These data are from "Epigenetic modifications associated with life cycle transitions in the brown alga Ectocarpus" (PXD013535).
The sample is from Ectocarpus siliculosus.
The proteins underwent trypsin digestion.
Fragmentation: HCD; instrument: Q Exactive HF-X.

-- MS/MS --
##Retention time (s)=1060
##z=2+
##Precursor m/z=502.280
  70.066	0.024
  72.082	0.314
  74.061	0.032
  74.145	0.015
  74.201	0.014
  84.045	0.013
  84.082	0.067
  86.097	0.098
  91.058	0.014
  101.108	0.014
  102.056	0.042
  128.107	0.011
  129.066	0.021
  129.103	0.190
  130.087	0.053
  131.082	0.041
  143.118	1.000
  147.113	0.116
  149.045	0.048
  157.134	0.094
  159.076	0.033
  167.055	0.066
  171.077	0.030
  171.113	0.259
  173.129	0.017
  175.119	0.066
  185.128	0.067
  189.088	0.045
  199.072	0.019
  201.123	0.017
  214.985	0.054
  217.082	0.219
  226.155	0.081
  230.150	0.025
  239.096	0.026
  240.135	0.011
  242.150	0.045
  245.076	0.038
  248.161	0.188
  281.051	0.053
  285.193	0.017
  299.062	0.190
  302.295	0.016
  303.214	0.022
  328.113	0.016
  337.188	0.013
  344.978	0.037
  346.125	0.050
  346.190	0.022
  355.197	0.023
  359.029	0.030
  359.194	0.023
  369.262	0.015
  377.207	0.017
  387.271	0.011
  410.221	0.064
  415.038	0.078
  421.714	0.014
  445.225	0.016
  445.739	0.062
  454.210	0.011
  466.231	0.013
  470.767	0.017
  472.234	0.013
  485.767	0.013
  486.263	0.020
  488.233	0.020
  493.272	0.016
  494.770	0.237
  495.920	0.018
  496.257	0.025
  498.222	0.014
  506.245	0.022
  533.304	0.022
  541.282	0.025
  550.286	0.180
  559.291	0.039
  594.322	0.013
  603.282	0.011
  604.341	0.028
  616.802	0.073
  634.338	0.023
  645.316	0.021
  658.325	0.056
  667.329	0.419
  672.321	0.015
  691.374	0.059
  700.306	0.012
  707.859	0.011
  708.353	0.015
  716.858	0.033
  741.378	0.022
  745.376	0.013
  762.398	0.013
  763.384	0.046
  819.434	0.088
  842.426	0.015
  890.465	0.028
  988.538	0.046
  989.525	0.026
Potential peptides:
1. LAGASATEKR (high, 90%)
Elemental formula: C41H74N14O15; Monoisotopic mass: 1002.5458 Da; Matched intensity: 16%; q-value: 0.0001; Protein: 60S ribosomal protein L36 (Esi_0200_0017, D7FQH6); Residues: 8-17; Precursor neutral mass: 1002.545 Da
Labelled peaks: Imm-T at 74.061, Imm-E-H2O at 84.045, Imm-K-NH3 at 84.082, Imm-L/I at 86.097, Imm-K at 101.108, Imm-E at 102.056, a2 at 157.134, y1 at 175.119, b2 at 185.128, b3 at 242.150, y2 at 303.214, y6-H2O 2+ at 337.188, y6 2+ at 346.190, y8 2+ at 410.221, y9 2+ at 445.739, prec-H2O 2+ at 493.272, y4 at 533.304, y5 at 604.341, y6 at 691.374, y7-NH3 at 745.376, y8 at 819.434, y9 at 890.465
Probably co-isolated: AVTDEPKEKEETK (3+), giving y1 at 147.113, b2 at 171.113, y2 at 248.161, y4 at 506.245, y5 at 634.338, b7 at 741.378, y6 at 763.384